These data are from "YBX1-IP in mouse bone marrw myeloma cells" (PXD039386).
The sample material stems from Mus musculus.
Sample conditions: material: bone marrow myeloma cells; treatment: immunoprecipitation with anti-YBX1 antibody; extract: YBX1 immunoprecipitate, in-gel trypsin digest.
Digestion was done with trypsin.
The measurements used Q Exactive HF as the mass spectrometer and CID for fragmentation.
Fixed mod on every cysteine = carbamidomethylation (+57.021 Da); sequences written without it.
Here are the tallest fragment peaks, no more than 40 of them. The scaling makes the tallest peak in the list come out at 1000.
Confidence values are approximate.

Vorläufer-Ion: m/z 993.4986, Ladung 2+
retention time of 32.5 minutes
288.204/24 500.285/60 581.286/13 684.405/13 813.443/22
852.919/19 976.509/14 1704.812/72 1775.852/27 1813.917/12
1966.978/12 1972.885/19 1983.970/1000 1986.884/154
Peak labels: [(288.20, "y2 +LR"), (500.29, "y4 +PD"), (684.41, "y6 +AI"), (813.44, "y7 +E"), (976.51, "y8 +Y"), (1704.81, "y15"), (852.92, "y15++"), (1775.85, "y16 +A"), (581.29, "b6")]
Peptide call: PLAPSDSENVYEAIPDLR, 0.90
PTMs: none
Mass error: +4.3 ppm
Share of listed intensity explained: 18%
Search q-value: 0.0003
Source protein: Rho GTPase-activating protein 27 (Arhgap27, A2AB59)
Observed mass: 1984.983 Da